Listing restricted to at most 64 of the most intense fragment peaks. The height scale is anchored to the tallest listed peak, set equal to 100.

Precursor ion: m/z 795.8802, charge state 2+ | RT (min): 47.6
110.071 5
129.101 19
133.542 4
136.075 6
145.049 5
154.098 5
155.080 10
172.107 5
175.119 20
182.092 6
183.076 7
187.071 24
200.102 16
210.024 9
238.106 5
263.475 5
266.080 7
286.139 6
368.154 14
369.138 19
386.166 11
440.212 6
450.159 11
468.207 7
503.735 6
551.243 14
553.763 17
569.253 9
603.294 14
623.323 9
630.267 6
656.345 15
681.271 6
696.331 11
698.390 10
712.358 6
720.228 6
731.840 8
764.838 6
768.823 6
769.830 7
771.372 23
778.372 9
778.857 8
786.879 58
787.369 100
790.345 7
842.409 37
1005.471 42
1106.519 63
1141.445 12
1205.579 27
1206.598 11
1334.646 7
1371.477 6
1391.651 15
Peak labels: 175.12: y1 +R, 656.35: y5, 771.37: y6 +D, 842.41: y7 +A, 1005.47: y8 +Y, 1106.52: y9 +T, 553.76: y9²⁺, 1205.58: y10 +V, 603.29: y10²⁺, 1391.65: y12 +GE, 696.33: y12²⁺, 731.84: y13²⁺ +A, 200.10: b2 +QA, 386.17: b4 +GE, 182.09: b2-H2O, 183.08: b2-NH3, 368.15: b4-H2O, 369.14: b4-NH3, 468.21: b5-NH3, 569.25: b6-NH3, 172.11: a2, 787.37: precursor-NH3²⁺, 187.07: int. GE, 286.14: int. GEV, 110.07: imm. H, 136.08: imm. Y
Top candidate: QAGEVTYADAH(+15.99)KER (65%)

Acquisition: Organisms in this study: Homo sapiens and Mus musculus. Digested with trypsin. Mass spectrometer used: Q Exactive.